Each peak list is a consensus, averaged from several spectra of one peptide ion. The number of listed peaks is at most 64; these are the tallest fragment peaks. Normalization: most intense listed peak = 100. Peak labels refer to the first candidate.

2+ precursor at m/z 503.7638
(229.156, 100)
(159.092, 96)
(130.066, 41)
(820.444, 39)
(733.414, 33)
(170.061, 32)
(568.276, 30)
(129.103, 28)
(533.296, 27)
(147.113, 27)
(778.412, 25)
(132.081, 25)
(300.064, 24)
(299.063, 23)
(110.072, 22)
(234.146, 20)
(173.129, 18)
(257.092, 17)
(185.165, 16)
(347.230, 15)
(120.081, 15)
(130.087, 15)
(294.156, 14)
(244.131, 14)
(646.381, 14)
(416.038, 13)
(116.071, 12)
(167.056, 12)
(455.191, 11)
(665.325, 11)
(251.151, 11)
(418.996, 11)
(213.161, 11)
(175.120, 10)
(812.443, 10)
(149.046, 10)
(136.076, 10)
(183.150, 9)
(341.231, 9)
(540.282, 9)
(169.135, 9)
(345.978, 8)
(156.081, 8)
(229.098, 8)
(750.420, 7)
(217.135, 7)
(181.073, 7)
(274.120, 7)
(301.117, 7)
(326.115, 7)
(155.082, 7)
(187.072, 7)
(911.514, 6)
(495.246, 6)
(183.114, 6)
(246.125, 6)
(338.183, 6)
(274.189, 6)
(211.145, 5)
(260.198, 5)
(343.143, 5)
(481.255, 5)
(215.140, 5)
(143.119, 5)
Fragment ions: 147.113 y1, 234.146 y2, 347.230 y3, 533.296 y5, 646.381 y6, 733.414 y7, 820.444 y8, 274.120 b2, 129.103 y1-H2O, 130.087 y1-NH3, 343.143 b3-H2O, 246.125 a2, 159.092 Imm-W
Best match: WSSLGELSK (almost certain)
Modifications: none | Molecular formula: C45H71N11O15

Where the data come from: Sample organism: Escherichia coli. MS/MS fragmentation: HCD.